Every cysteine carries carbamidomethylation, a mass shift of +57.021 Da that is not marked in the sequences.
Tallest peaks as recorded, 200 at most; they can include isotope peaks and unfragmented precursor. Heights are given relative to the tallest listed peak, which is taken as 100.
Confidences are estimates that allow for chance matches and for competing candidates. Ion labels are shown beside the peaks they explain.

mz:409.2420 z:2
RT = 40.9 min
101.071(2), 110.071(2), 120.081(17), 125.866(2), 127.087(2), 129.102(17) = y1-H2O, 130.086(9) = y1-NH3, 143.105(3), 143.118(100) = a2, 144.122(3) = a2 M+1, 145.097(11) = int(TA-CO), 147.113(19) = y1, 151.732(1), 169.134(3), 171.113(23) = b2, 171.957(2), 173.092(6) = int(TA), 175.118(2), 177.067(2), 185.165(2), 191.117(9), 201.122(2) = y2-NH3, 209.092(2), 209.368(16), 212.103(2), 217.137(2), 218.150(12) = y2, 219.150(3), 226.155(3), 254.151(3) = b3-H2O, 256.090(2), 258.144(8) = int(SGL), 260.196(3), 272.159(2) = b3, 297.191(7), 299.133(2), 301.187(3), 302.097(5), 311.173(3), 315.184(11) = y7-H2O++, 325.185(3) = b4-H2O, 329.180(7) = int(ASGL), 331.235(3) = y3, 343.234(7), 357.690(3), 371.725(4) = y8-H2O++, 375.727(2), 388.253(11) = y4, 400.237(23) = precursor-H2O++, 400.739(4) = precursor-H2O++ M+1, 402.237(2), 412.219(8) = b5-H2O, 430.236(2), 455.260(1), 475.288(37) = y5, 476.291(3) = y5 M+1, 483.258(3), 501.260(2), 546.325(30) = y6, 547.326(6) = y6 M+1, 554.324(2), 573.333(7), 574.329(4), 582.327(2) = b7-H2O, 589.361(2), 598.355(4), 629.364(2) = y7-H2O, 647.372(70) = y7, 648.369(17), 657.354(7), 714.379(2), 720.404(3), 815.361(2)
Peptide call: GLTASGLAK [99%]
Mods: none; Calculated monoisotopic mass: 816.4705 Da; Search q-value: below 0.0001; Protein match: Peptide ABC transporter substrate-binding protein (BSQ49_01060, A0A3S6QM83); Position in protein: 334-342; Species: Liquorilactobacillus hordei; Precursor neutral mass: 816.469 Da

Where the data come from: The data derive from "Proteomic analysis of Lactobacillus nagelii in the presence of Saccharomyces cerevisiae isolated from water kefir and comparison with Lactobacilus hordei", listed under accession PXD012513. Conditions of this sample: organism: Liquorilactobacillus hordei; strain: TMW 1.1822; material: whole culture cells; treatment: none (single culture); time: 10 hour; medium: water kefir medium. Proteolysis was carried out with trypsin. Data were collected with HCD fragmentation on Q Exactive HF.